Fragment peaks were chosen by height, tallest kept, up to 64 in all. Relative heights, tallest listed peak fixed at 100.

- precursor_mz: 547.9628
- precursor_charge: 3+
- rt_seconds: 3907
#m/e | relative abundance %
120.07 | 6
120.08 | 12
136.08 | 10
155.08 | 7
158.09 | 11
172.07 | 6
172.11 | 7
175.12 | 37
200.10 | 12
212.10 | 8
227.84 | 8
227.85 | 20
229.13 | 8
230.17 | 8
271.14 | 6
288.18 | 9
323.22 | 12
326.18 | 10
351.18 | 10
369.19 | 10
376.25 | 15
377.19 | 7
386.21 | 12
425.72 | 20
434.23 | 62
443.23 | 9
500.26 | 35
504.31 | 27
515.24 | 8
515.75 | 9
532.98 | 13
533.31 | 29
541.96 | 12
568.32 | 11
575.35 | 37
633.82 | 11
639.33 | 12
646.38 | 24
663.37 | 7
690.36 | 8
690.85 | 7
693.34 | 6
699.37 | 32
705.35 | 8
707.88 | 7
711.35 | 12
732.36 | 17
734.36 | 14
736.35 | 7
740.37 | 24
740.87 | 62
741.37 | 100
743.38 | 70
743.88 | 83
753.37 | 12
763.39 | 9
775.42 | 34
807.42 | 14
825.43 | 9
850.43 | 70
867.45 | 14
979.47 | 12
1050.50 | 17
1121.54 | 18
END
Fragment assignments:
| m/z | ion |
|---|---|
| 155.08 | GP internal |
| 158.09 | y1-NH3 |
| 172.11 | QA-CO internal |
| 175.12 | y1 |
| 200.10 | QA internal |
| 212.10 | PN internal |
| 271.14 | QAA internal |
| 369.19 | y4-NH3 |
| 376.25 | b1 |
| 377.19 | y8-NH3++ |
| 386.21 | y4 |
| 425.72 | y9-NH3++ |
| 434.23 | y9++ |
| 443.23 | y5 |
| 500.26 | y6 |
| 504.31 | b2 |
| 541.96 | p-H2O+++ |
| 575.35 | b3 |
| 633.82 | y13++ |
| 639.33 | y7-NH3 |
| 646.38 | b4 |
| 753.37 | y8-NH3 |
| 775.42 | b5 |
| 850.43 | y9-NH3 |
| 867.45 | y9 |
| 979.47 | y10-NH3 |
| 1050.50 | y11-NH3 |
| 1121.54 | y12-NH3 |
Peptide: [+304.2071]-AQAAEPNRGGPGGR
ID confidence: 99%
Modified residues: a TMTpro tag on the N-terminus
Chemical formula: C61[13C]7H113N23[15N]2O22
Calculated mass: 1640.8668 Da
Matched intensity: 45%

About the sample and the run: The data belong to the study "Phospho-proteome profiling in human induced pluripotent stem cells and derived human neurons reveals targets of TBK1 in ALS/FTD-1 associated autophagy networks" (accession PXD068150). Material from Homo sapiens was analysed. Sample details: method: TMTpro 18-plex, Orbitrap HCD MS2. Proteolytic enzyme: trypsin. The data were collected using HCD fragmentation.